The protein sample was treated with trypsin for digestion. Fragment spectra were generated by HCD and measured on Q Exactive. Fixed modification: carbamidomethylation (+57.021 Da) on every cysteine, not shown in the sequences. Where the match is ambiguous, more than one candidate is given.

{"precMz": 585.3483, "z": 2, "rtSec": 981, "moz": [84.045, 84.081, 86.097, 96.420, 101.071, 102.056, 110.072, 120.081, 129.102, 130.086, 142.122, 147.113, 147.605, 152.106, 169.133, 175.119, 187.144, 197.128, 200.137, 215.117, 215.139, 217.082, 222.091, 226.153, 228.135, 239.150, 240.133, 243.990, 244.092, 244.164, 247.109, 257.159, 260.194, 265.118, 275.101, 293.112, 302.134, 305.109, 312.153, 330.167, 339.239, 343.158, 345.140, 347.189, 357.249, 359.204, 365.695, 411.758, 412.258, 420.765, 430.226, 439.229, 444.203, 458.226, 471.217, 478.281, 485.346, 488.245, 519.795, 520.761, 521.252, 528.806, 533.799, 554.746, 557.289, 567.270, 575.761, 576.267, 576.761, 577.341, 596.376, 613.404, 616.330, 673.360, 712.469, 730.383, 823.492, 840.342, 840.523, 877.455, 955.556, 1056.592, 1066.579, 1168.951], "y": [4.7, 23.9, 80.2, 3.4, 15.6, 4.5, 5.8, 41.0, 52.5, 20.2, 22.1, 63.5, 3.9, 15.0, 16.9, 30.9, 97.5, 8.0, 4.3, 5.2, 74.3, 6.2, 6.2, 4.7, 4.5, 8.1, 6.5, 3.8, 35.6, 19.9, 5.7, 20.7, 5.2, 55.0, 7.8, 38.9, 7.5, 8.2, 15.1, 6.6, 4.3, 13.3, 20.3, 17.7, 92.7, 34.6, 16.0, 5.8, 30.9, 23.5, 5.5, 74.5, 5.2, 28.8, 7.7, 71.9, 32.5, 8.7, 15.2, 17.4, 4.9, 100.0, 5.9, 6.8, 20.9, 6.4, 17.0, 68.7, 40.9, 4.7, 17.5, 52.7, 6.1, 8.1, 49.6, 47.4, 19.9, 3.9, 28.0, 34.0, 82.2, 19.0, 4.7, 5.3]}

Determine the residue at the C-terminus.
Lysine, K.

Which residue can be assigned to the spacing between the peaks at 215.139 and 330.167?
The residue matching the gap of 115.028 is aspartate (D), residue mass 115.027.

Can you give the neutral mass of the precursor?
Neutral mass = 2 × (m/z − 1.00728) = 1168.682 Da.

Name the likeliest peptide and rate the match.
LTDQVQKPLK
Certainty: very strong, 99%

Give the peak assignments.
y9(2+) 528.806
a2 187.144
y3 357.249
y8 955.556
imm(L/I) 86.097
b2 215.139
y8(2+) 478.281
y1 147.113
y5 613.404
y1-H2O 129.102
y6 712.469
int DQ 244.092
y4 485.346
y7-NH3(2+) 412.258
b4 458.226
y7 840.523
imm(K-NH3) 84.081
y7(2+) 420.765
b5 557.289
int QK 257.159
int TDQ 345.140
y1-NH3 130.086
y7-NH3 823.492
y9 1056.592
y5-NH3 596.376
imm(Q) 101.071
y9-H2O(2+) 519.795
b3-H2O 312.153
int DQV 343.158
b2-H2O 197.128
int DQVQ 471.217
b3 330.167
int TD 217.082
a4 430.226
y2 260.194
imm(Q-NH3) 84.045
int KP 226.153
int QV 228.135
int QV-CO 200.137
y3-H2O 339.239

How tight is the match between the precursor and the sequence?
A theoretical m/z of 585.3481 puts the error at +0.4 ppm.

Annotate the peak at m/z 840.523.
Identity of m/z 840.523: y7 - the last 7 residues (QVQKPLK), charge 1+.

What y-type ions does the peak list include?
y1, y2, y3, y4, y5, y6, y7, y8 and y9.